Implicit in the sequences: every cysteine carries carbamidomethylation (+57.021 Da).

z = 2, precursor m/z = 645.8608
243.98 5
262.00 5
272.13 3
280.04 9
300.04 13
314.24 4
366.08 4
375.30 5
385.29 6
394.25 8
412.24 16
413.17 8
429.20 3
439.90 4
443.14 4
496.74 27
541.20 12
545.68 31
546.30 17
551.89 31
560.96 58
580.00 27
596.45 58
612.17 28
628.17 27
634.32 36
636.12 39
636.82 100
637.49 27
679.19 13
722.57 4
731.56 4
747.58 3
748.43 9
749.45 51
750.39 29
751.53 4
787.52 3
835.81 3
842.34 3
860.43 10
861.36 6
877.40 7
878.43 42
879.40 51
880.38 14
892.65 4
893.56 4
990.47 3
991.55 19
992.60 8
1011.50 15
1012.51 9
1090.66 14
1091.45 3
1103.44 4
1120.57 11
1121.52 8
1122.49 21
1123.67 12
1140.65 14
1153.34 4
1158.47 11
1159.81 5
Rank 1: VAEIEHAEK[+4.0251]EK[+4.0251]
Probability correct: 99%
Not ruled out: -
Modified residues: a SILAC label on K9 and a SILAC label on K11
Formula: C55H83[2H]8N15O20
Theoretical neutral mass: 1289.7067 Da
Error: +0.3 ppm
Share of listed intensity explained: 66%
Bond coverage: 10 of 10
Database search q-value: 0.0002
Taxon: Homo sapiens
Precursor neutral mass: 1289.707 Da
Residues whose order the peaks leave open: none
Identified fragments: 280.04: y2+; 412.24: y3+; 541.20: y4+; 749.45: y6+; 375.30: y6++; 878.43: y7+; 439.90: y7++; 991.55: y8+; 496.74: y8++; 1120.57: y9+; 560.96: y9++; 596.45: y10++; 300.04: b3+; 413.17: b4+; 679.19: b6+; 750.39: b7+; 879.40: b8+; 1011.50: b9+; 1140.65: b10+; 394.25: y3-H2O+; 860.43: y7-H2O+; 551.89: y9-H2O++; 1122.49: b10-H2O+; 272.13: a3+; 385.29: a4+; 636.82: precursor-H2O++; 751.53: b7+ isotope; 880.38: b8+ isotope; 992.60: y8+ isotope; 1012.51: b9+ isotope; 1121.52: y9+ isotope; 1123.67: b10-H2O+ isotope

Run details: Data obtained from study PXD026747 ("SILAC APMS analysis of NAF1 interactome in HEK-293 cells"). Sample source (organism): Homo sapiens. Conditions of this sample: strain: Flp-In T-REx 293; material: cells; time: 3 h induction. Cleaved with trypsin. Note that the instrument was LTQ Orbitrap Elite. Fragment tolerance: 0.5 m/z.